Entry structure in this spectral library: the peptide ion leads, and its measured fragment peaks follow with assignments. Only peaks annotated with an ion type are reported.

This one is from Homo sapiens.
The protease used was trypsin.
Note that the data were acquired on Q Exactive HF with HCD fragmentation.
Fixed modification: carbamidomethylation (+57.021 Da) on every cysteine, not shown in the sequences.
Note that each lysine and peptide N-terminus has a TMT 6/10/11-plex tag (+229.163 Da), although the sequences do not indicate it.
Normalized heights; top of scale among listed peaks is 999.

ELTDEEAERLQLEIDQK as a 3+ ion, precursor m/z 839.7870
230.170 999 whole tag
331.217 227 a1
359.212 512 b1
376.275 394 y1
472.296 179 b2
486.323 89 y2-H2O
487.308 203 y2-NH3
504.334 844 y2
573.344 106 b3
619.361 158 y3
688.371 459 b4
732.444 133 y4
817.413 195 b5
861.487 126 y5
893.457 93 b13 2+
915.493 96 y13 2+
918.462 96 a6
946.456 244 b6
974.572 98 y6
1007.512 182 b15 2+
1008.013 265 b15 2+ isotope
1017.494 119 b7
Match confidence: high, 99%

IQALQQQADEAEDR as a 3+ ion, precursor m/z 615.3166
112.087 43 Imm-R-NH3
158.092 90 y1-NH3
175.119 485 y1
183.076 36 internal-EA-H2O
185.127 35 internal-AL
187.071 144 internal-AD
201.087 115 internal-EA
230.170 348 whole tag
245.077 113 internal-DE
257.124 77 internal-QQ
273.119 61 y2-NH3
290.146 205 y2
298.103 40 internal-ADE-H2O
315.259 91 a1
316.114 88 internal-ADE
343.254 220 b1
419.188 41 y3
443.317 40 a2
471.312 650 b2
490.225 154 y4
514.355 213 a3
542.350 999 b3
601.258 74 y5-H2O
619.268 254 y5
627.440 99 a4
655.434 407 b4
734.295 148 y6
783.492 156 b5
805.332 203 y7
916.363 53 y8-NH3
933.390 53 y8
1044.421 46 y9-NH3
Match confidence: high, 99%

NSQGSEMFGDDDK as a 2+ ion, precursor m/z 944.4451
230.170 999 whole tag
316.218 117 a1
344.213 316 b1
376.276 671 y1
403.250 131 a2
431.245 185 b2
491.302 261 y2
531.308 95 a3
541.293 25 b3-H2O
559.303 156 b3
606.329 219 y3
616.325 102 b4
675.362 81 a5
703.356 104 b5
721.355 50 y4
778.378 135 y5
804.405 99 a6
815.374 35 b6-NH3
832.399 246 b6
925.446 110 y6
935.443 74 precursor-H2O 2+
935.929 32 precursor-NH3 2+
946.416 28 b7-NH3
963.439 127 b7
1056.488 65 y7
1082.510 27 a8
1110.508 59 b8
1167.524 32 b9
1185.528 24 y8
1272.562 29 y9
1282.557 73 b10
1329.581 57 y10
1397.583 65 b11
1440.621 30 y11-NH3
1495.587 24 b12-NH3
1512.609 70 b12
1544.671 28 y12
Match confidence: high, 99%

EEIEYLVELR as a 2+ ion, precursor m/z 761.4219
136.076 516 Imm-Y
158.092 272 y1-NH3
175.119 763 y1
230.170 827 whole tag
271.176 204 y2-NH3
288.203 938 y2
331.218 263 a1
359.212 341 b1
488.255 598 b2
601.339 305 b3
730.382 999 b4
792.461 215 y6
893.445 979 b5
1006.529 474 b6
Match confidence: high, 99%

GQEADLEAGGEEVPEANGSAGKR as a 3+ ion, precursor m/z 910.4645
115.050 49 internal-GG
175.119 111 y1
186.087 51 internal-AN
187.071 128 internal-AD
199.108 70 internal-PE-CO
227.102 65 internal-PE
230.170 338 whole tag
241.082 67 internal-EE-H2O
243.134 52 internal-LE
244.093 94 internal-GGE
259.092 68 internal-EE
287.191 74 b1
298.140 42 internal-PEA
315.129 51 internal-EAN
316.114 58 internal-EAD
373.135 55 internal-GGEE
387.255 57 a2
415.250 109 b2
495.287 116 y8 2+
516.297 90 a3
544.293 247 b3
572.372 43 y3-NH3
599.823 45 y10-NH3 2+
608.335 299 y10 2+
615.330 158 b4
657.870 78 y11 2+
730.356 999 b5
787.462 47 y6-NH3
804.488 73 y6
815.449 44 a6
843.440 319 b6
901.503 44 y7-NH3
918.532 81 y7
944.487 56 a7
972.483 433 b7
972.540 43 y8-NH3
989.568 140 y8
1043.519 199 b8
1100.540 74 b9
1118.610 48 y9
1157.561 82 b10
1197.653 60 y10-H2O
1198.638 158 y10-NH3
1215.664 678 y10
1286.607 114 b11
1314.729 40 y11
1415.647 126 b12
1514.720 47 b13
Match confidence: high, 99%

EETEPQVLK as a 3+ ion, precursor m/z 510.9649
198.124 99 internal-PQ-CO
226.118 412 internal-PQ
230.170 574 whole tag
331.217 87 a1
359.212 272 b1
376.275 932 y1
398.760 48 y5-NH3 2+
460.260 151 a2
488.255 445 b2
489.359 998 y2
561.308 154 a3
571.292 241 b3-H2O
588.428 454 y3
589.303 414 b3
690.350 405 a4
699.460 203 y4-NH3
700.334 122 b4-H2O
716.487 54 y4
718.345 999 b4
815.398 60 b5
915.460 65 a6
943.457 126 b6
Match confidence: high, 99%